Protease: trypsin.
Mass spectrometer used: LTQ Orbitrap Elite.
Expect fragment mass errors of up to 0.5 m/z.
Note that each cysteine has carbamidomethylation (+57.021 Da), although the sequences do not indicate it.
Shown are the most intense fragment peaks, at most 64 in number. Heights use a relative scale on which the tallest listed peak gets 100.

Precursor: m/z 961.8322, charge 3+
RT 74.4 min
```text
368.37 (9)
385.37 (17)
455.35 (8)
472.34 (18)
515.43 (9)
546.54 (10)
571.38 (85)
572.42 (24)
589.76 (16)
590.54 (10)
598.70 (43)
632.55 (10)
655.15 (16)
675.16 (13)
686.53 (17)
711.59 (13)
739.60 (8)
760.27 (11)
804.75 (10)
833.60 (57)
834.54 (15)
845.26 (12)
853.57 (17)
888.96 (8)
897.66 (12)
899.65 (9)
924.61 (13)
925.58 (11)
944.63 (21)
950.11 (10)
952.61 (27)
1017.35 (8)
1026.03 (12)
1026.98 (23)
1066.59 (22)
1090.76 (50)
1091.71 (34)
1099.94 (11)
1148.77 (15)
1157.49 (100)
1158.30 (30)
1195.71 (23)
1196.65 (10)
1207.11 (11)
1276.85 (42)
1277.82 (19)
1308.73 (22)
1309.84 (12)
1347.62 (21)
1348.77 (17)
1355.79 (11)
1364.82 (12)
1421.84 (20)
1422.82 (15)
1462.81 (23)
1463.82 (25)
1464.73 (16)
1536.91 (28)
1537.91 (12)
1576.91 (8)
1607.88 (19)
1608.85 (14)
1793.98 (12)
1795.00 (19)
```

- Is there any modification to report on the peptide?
  No modification to report.

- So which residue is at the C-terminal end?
  Arginine, written R.

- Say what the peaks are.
  - b_21²⁺, 1157.49
- y_5, 571.38
- y_7, 833.60
- y_9, 1090.76
- b_12²⁺, 598.70
- y_10, 1276.85
- y_9 isotope, 1091.71
- b_15, 1536.91
- b_10, 952.61
- y_12 isotope, 1463.82
- y_5 isotope, 572.42
- y_12, 1462.81
- b_12, 1195.71
- b_13, 1308.73
- b_11, 1066.59
- y_8-H2O, 944.63
- b_14, 1421.84
- y_10 isotope, 1277.82
- b_16, 1607.88
- y_4, 472.34
- y_6, 686.53
- y_3, 385.37
- b_9, 853.57
- b_13²⁺, 655.15
- y_7 isotope, 834.54
- b_14 isotope, 1422.82
- b_16 isotope, 1608.85
- b_14²⁺, 711.59
- a_10, 924.61
- b_19²⁺, 1026.03
- b_13 isotope, 1309.84
- y_14²⁺, 845.26
- b_15 isotope, 1537.91
- b_17²⁺, 897.66
- b_17, 1793.98
- b_20²⁺, 1099.94
- b_12 isotope, 1196.65
- b_8, 739.60
- b_19-H2O²⁺, 1017.35
- b_5, 455.35

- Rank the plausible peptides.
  {"RGPSGLGNNVNELIDAWKEFDVSPLR": "very strong, 99%"}